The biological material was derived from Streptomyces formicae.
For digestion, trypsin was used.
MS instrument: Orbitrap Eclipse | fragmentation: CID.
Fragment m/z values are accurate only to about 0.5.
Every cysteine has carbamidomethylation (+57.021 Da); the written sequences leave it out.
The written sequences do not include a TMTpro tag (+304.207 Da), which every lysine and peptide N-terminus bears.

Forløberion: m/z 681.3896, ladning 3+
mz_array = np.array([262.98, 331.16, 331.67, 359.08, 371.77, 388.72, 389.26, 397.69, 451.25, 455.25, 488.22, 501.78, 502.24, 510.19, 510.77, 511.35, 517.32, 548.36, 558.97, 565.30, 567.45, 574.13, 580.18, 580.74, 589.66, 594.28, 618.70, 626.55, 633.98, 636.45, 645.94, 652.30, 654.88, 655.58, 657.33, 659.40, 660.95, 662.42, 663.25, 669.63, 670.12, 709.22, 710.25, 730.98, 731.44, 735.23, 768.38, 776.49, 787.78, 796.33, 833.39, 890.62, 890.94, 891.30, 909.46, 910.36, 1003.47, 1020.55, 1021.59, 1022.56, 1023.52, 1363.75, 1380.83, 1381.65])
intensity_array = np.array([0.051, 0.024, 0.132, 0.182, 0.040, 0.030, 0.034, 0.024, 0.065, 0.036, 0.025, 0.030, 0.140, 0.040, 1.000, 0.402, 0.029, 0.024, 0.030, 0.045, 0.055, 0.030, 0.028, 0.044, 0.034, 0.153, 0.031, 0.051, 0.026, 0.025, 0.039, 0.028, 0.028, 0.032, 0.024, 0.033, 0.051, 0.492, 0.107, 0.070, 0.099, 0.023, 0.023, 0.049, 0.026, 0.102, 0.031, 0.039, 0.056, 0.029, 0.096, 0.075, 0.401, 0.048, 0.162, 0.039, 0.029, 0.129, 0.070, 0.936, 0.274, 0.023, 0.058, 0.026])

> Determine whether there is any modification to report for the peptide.
No reportable modification.

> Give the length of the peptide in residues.
Residues: 12.

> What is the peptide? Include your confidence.
LVNYDIPFNPNK
Confidence in the match: confident

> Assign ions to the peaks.
331.67 -> y3++, 451.25 -> y1, 502.24 -> y6-NH3++ or y6-H2O++, 510.77 -> y6++, 517.32 -> b2, 548.36 -> y2-NH3, 565.30 -> y2, 567.45 -> y7++, 633.98 -> b8++, 662.42 -> y3, 663.25 -> y3 isotope, 909.46 -> b5, 910.36 -> b5 isotope, 1020.55 -> y6, 1021.59 -> y6 isotope, 1022.56 -> b6, 1023.52 -> b6 isotope, 1380.83 -> b9, 1381.65 -> b9 isotope

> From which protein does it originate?
Helicase-like (KY5_6034, A0A291QHH6), residues 627 to 638.

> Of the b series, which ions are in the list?
b2, b5, b6, b8 and b9.

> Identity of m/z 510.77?
Identity of m/z 510.77: y6++ - the last 6 residues (PFNPNK), charge 2+.